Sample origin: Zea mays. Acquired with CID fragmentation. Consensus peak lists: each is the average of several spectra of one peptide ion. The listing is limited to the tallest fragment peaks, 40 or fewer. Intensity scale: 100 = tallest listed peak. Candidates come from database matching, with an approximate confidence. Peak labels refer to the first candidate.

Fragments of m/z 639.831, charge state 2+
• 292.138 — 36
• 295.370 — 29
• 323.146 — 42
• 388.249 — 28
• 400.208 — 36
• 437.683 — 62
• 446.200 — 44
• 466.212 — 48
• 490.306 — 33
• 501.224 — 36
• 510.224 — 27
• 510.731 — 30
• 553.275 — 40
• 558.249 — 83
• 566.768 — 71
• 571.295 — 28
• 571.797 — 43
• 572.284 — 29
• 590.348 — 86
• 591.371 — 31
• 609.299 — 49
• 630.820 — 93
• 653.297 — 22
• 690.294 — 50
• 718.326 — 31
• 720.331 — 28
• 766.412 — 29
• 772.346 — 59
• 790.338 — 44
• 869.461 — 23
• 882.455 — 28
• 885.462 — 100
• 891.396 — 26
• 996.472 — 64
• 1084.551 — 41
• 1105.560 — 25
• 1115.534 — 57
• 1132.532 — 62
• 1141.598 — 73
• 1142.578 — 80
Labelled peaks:
388.249  y3 +QIK
590.348  y5 +TT
885.462  y8 +ASH
1084.551  y11 +GAA
1141.598  y12 +G
571.295  y12++
323.146  b4
790.338  b9
891.396  b10 +T
446.200  b10++
510.224  b11++ +Q
1132.532  b12 +I
566.768  b12++
772.346  b9-H2O
501.224  b11-H2O++
1115.534  b12-NH3
558.249  b12-NH3++
630.820  p-H2O++
510.731  b11++ isotope
Hits:
* HGGAAASHTTQIK: 99%
PTMs: none; Calculated mass: 1277.6476 Da; Bond coverage: 9 of 12; Stretches of unproven order: G3-A4, A6-H8